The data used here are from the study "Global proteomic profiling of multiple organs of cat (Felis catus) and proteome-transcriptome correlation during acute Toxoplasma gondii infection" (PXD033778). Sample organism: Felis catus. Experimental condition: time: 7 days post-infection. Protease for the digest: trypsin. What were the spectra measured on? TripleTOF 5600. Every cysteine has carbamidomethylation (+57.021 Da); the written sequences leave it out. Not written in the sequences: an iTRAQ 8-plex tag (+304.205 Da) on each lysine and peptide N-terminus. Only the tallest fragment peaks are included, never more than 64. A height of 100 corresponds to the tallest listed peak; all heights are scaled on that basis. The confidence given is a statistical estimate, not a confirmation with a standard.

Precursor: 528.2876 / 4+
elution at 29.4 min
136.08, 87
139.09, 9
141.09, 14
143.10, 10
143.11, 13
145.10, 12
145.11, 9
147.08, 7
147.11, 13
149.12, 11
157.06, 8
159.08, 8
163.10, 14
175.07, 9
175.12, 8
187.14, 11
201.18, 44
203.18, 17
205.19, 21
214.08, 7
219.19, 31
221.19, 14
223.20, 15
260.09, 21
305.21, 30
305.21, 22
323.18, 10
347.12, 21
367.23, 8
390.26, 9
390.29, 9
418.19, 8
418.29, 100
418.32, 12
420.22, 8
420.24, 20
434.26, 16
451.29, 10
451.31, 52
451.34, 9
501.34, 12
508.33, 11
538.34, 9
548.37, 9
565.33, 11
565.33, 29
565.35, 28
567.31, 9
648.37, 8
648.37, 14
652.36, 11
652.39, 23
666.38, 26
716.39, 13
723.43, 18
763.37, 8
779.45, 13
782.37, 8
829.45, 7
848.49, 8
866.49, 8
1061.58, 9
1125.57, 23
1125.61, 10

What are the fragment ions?
451.31 [y1 +K]; 565.35 [y2 +N]; 652.39 [y3 +S]; 723.43 [y4 +A]; 418.29 [b1 +I]; 565.33 [b2 +M[+15.9949]]; 666.38 [b3 +T]; 779.45 [b4 +I]; 866.49 [b5 +S]; 1125.57 [b8 +SGD]; 648.37 [b3-H2O]; 848.49 [b5-H2O]; 1061.58 [b8-CH4SO]; 136.08 [imm(Y)]; 305.21 [intact tag]

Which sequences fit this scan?
1. IM[+15.9949]TISSGDVYASNK (secure)

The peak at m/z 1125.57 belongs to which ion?
The m/z 1125.57 peak is b8, meaning the first 8 residues (IMTISSGD), charge 1+.

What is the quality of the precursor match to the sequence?
Error -1.2 ppm vs. calculated m/z 528.2882.

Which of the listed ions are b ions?
b1, b2, b3, b4, b5 and b8.

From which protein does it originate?
Plakophilin 2 (PKP2, A0ABI7ZDT9), residues 779 to 792.